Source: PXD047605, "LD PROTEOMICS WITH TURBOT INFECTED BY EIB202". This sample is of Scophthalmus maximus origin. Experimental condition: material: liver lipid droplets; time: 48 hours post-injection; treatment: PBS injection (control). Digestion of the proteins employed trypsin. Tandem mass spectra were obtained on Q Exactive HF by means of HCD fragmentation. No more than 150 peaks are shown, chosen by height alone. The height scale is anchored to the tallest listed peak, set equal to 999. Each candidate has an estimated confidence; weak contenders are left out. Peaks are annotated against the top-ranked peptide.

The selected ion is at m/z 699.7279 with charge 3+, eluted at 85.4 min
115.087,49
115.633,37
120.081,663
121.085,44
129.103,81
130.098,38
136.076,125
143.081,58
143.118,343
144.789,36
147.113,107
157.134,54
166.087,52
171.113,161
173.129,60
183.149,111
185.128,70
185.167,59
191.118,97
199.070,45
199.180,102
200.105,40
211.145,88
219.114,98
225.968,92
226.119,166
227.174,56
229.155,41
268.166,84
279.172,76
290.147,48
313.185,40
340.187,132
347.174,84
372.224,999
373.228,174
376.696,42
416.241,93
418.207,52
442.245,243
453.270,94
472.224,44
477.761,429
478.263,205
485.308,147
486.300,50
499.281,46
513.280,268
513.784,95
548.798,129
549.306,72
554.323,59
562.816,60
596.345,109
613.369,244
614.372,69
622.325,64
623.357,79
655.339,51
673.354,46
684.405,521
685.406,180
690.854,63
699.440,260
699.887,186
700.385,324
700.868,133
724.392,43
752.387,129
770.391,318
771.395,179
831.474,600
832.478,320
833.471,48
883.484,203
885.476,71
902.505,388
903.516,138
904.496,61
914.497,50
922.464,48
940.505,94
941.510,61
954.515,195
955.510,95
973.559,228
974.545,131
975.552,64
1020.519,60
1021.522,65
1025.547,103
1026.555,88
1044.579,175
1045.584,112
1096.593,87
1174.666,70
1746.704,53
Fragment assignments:
y1 +K: 147.113
y3 +PQ: 372.224
y4 +I: 485.308
y5 +Q: 613.369
y6 +A: 684.405
y7 +F: 831.474
y7^2+: 416.241
y8 +A: 902.505
y10 +AA: 1044.579
b2 +GL: 171.113
b3 +P: 268.166
b9: 940.505
y1-H2O: 129.103
y5-NH3: 596.345
y8-NH3: 885.476
a2: 143.118
internal AA-CO: 115.087
internal AA: 143.081
internal IA-CO: 157.134
internal LP-CO: 183.149
internal IA: 185.128
internal AF-CO: 191.118
internal AQ: 200.105
internal LP: 211.145
internal AF: 219.114
internal PQ: 226.119
internal AQI: 313.185
internal PIE: 340.187
internal FAQ: 347.174
internal AFAQ: 418.207
internal LPIE: 453.270
internal PIEIT: 554.323
F immonium: 120.081
F immonium 13C: 121.085
y3 13C: 373.228
y5 13C: 614.372
y6 13C: 685.406
y7 13C: 832.478
y8 13C: 903.516
b9 13C: 941.510
y10 13C: 1045.584
Best hit: GLPIEITSEIAAAFAQIPQK (99%)
Modifications: none
Measured neutral mass: 2096.162 Da
Residues the ladder does not order: G1-L2, I4-E9, P18-Q19